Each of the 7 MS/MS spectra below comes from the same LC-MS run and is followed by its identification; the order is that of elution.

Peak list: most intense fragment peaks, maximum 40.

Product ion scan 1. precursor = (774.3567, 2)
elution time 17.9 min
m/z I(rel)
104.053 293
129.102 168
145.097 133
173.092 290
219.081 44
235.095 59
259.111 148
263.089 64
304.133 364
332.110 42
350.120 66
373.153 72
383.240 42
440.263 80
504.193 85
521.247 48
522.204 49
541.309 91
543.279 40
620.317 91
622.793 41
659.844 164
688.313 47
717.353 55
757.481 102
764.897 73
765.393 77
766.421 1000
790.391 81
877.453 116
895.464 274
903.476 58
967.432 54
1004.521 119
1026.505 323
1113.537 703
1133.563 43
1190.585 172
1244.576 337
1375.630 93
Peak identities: 104.053 M immonium | 129.102 y1-H2O | 145.097 a2 | 173.092 b2 | 219.081 int MS | 235.095 int MM-CO | 263.089 int MM | 304.133 b3 | 332.110 int MMS-H2O | 350.120 int MMS | 383.240 y3 | 440.263 y4 | 504.193 b5-H2O | 521.247 int PQTGH | 522.204 b5 | 541.309 y5 | 620.317 int PQTGHV | 622.793 y11^2 | 688.313 y12^2 | 766.421 y7 | 877.453 y8-H2O | 895.464 y8 | 1026.505 y9 | 1113.537 y10 | 1244.576 y11 | 1375.630 y12
Peptide: TAMMSMEPQTGHVK
How sure: near certain, 99%
Error: +3.0 ppm | Protein: Peptidoglycan glycosyltransferase (Celly_1413, F0RHX6)

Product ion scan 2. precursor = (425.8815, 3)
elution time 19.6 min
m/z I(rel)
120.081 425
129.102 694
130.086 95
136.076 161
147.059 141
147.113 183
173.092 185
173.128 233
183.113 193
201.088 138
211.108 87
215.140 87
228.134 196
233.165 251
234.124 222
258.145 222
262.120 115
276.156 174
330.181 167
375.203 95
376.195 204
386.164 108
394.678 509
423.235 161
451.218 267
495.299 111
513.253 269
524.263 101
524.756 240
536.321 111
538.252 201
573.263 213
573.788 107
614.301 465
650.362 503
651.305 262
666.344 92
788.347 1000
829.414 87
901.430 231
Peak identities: 120.081 F immonium | 211.108 b2-NH3 | 228.134 b2 | 234.124 int NF-CO | 262.120 int NF | 375.203 b3 | 376.195 y3 | 386.164 y6-NH3^2 | 394.678 y6^2 | 451.218 y7^2 | 513.253 y4 | 524.756 y8^2 | 573.263 y9-NH3^2 | 614.301 y5 | 788.347 y6 | 901.430 y7
Peptide: LNFIC[+71.0371]THNSR
How sure: very likely, 90%
Protein: Protein tyrosine phosphatase (Celly_0110, F0RFY5)

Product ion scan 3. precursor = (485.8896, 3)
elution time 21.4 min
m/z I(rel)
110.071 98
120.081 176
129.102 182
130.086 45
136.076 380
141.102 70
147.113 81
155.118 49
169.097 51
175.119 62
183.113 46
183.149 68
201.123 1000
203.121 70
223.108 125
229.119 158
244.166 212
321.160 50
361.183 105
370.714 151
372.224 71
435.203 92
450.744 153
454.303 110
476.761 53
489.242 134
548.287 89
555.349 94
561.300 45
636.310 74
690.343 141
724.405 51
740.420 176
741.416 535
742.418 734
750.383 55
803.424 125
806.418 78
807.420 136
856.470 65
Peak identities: 110.071 H immonium | 120.081 F immonium | 129.102 y1-H2O | 130.086 y1-NH3 | 136.076 Y immonium | 147.113 y1 | 321.160 y2 | 435.203 y3 | 548.287 y4
Peptide: QHFGGMSYINC[+71.0371]K
How sure: very likely, 90%
Protein: Transaldolase (Celly_2666, F0R9Y8)

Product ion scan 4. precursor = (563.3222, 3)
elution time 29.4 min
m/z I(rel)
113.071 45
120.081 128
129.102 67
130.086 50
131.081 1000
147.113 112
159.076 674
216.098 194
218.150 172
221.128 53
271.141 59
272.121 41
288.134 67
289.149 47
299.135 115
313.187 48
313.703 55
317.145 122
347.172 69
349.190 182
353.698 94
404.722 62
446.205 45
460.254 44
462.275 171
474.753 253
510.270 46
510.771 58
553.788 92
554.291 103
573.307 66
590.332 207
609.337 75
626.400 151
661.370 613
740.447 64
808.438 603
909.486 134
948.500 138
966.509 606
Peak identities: 313.703 y5^2 | 353.698 b7^2 | 609.337 b6 | 626.400 y5 | 740.447 y6
Peptide: LAHSVTPLENPLQIR
How sure: very likely, 90%
Error: +1.8 ppm | Protein: Large ribosomal subunit protein uL29 (rpmC, F0RF00)

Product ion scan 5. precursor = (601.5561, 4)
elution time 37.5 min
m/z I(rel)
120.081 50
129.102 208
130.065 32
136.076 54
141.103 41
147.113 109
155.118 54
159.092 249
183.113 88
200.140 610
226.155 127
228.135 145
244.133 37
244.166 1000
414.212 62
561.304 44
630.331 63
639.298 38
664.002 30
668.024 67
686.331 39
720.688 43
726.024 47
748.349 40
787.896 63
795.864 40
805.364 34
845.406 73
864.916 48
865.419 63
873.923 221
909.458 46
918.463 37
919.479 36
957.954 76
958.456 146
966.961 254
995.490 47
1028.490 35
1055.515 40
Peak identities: 120.081 F immonium | 129.102 y1-H2O | 136.076 Y immonium | 147.113 y1 | 159.092 W immonium | 200.140 a2 | 226.155 y2-H2O | 228.135 b2 | 244.166 y2 | 414.212 b3 | 664.002 y17^3 | 720.688 b18^3 | 726.024 y18^3 | 909.458 y15^2 | 919.479 y8 | 958.456 y16-NH3^2 | 995.490 y17^2
Peptide: NLWGDYLDKHLEDAFVKDPK
How sure: very likely, 90%
Error: +1.9 ppm | Protein: ASCH domain protein (Celly_1664, F0RAT2)

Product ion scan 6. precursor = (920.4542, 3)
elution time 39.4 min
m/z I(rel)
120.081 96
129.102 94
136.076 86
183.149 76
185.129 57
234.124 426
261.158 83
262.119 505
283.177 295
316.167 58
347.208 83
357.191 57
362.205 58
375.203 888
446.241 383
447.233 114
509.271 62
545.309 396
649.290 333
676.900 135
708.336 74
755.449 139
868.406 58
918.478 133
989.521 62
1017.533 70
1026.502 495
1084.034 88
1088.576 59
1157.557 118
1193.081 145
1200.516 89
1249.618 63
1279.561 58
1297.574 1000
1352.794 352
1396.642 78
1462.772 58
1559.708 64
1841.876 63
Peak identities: 120.081 F immonium | 129.102 y1-H2O | 136.076 Y immonium | 185.129 int LA | 234.124 a2 | 261.158 y3 | 262.119 b2 | 283.177 int PGK | 347.208 a3 | 357.191 b3-H2O | 362.205 y4 | 375.203 b3 | 446.241 b4 | 509.271 y5 | 545.309 int PGKYV | 649.290 y12^2 | 708.336 b6 | 868.406 y8 | 918.478 b8 | 1026.502 y19^2 | 1157.557 y21^2 | 1193.081 y22^2 | 1200.516 y11 | 1249.618 y23^2 | 1279.561 y12-H2O | 1297.574 y12 | 1396.642 y13 | 1462.772 b13 | 1559.708 y14 | 1841.876 y17
Peptide: NFLAFDPIPGKYVPC[+71.0371]GTTEEFTGGK
How sure: very likely, 90%
Protein: Twin-arginine translocation pathway signal (Celly_1668, F0RAT6)

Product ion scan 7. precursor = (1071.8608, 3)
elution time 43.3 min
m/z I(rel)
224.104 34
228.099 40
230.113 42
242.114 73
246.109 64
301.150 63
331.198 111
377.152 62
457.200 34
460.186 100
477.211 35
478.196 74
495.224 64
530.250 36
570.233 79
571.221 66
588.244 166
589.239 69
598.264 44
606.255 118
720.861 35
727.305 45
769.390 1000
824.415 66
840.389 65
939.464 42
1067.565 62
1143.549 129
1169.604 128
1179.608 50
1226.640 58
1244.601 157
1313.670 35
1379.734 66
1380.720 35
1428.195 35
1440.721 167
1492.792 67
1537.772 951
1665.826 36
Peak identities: 242.114 b3-H2O | 331.198 y3 | 589.239 b6 | 1067.565 y19^2 | 1169.604 y21^2 | 1179.608 y10 | 1379.734 y12 | 1428.195 y25^2 | 1492.792 y13
Peptide: GTTVDDC[+71.0371]LGFGENDLILSIQEQYTAKPSK
How sure: very likely, 90%
Protein: von Willebrand factor type A (Celly_2798, F0RB38)
Looks chimeric with: STGMTQPPVTGFVLEEMYR (2+), giving 246.109 b3 | 377.152 b4 | 478.196 b5 | 598.264 y4 | 606.255 b6 | 727.305 y5 | 840.389 y6 | 939.464 y7 | 1143.549 y9 | 1244.601 y10 | 1440.721 y12 | 1537.772 y13 | 1665.826 y14

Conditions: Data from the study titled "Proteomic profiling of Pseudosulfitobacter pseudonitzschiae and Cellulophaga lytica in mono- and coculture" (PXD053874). The study's record names Cellulophaga lytica and Pseudosulfitobacter pseudonitzschiae. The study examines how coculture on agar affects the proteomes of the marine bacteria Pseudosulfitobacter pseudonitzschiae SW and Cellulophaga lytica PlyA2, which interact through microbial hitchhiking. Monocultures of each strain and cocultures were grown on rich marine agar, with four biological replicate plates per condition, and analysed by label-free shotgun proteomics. Sample conditions: material: cells from agar colonies; medium: RMAR agar (1.2% agar). The peptides come from proteins digested with trypsin. Measured on Orbitrap Exploris 480 (HCD).